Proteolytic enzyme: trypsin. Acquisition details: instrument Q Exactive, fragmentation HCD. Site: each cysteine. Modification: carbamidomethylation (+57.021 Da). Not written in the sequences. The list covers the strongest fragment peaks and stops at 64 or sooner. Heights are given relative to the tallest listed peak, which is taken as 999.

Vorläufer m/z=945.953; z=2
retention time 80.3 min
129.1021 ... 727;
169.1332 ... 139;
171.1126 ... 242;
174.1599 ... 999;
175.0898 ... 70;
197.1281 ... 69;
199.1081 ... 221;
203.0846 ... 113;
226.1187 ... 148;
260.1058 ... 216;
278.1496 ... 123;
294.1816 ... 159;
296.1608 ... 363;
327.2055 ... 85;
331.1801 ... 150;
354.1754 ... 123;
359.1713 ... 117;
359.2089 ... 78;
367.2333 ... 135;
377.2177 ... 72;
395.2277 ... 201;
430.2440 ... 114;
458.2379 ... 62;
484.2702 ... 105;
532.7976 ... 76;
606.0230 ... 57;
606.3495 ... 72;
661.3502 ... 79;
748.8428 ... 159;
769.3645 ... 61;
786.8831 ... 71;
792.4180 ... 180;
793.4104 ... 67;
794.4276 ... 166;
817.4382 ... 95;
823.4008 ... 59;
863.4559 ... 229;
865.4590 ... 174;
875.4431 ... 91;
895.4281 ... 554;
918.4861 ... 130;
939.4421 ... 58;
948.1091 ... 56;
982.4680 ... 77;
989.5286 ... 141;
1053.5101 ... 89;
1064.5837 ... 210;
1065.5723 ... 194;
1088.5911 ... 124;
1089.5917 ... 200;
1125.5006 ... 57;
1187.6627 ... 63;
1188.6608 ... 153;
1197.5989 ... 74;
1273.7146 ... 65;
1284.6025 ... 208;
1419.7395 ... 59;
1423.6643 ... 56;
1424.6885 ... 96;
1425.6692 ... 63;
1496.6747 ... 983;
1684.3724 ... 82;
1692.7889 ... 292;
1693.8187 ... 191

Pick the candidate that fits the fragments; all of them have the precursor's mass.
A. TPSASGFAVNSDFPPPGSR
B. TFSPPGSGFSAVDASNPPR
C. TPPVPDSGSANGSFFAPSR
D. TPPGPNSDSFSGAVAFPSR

C fits best.

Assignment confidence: 99%
Labelled peaks:
  359.2089 y3
  430.2440 y4
  982.4680 y9
  1053.5101 y10
  1284.6025 y13
  1496.6747 y15
  748.8428 y15++
  1692.7889 y17
  895.4281 y18++
  199.1081 b2
  296.1608 b3
  395.2277 b4
  793.4104 y7-H2O
  278.1496 b3-H2O
  377.2177 b4-H2O
  171.1126 a2
  367.2333 a4
  294.1816 PPV internal